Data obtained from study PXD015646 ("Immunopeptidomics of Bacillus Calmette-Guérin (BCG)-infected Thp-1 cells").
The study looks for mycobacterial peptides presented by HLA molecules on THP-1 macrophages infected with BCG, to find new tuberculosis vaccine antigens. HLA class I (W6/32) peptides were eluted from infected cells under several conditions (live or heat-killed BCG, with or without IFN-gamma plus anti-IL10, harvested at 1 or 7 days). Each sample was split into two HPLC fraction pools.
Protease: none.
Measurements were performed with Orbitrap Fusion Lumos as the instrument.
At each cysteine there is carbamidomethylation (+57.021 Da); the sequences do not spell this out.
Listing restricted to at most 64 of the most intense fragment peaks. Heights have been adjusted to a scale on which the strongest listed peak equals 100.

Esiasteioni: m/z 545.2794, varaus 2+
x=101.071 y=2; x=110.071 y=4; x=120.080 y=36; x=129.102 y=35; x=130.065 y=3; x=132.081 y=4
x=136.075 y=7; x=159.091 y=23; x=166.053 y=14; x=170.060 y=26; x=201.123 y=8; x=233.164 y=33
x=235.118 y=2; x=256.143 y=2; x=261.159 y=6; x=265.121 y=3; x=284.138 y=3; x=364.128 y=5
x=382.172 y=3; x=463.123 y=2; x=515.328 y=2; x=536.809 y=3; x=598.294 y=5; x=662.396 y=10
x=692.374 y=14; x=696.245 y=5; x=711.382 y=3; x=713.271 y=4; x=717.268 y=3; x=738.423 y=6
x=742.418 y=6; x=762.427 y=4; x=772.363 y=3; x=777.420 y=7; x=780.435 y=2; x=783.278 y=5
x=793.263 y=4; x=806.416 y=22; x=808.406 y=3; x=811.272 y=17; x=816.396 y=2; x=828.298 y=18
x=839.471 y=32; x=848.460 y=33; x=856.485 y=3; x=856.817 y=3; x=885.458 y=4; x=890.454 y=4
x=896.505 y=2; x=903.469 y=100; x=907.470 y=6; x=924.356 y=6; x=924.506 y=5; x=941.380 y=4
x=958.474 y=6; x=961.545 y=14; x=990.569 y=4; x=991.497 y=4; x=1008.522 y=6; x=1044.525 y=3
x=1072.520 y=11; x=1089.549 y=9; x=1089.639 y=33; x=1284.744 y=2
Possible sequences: {"WPNARISVM[Oxidation]": 0.99}
Mods: oxidation on M9; Chemical formula: C48H76N14O13S; Calculated monoisotopic mass: 1088.5437 Da; Backbone bonds with an ion: 5 of 8; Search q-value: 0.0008; Measured neutral mass: 1088.544 Da; Residues whose order the peaks leave open: A4-S7
Annotated peaks:
Imm-W 159.091
y1 166.053
y2-CH4SO 201.123
a2 256.143
y2 265.121
b2 284.138
y6 692.374
y7-CH4SO 742.418
y7 806.416
b7-NH3 808.406
y8-CH4SO 839.471
y8-H2O 885.458
a8 896.505
y8 903.469
b8-NH3 907.470
b8 924.506
p 1089.549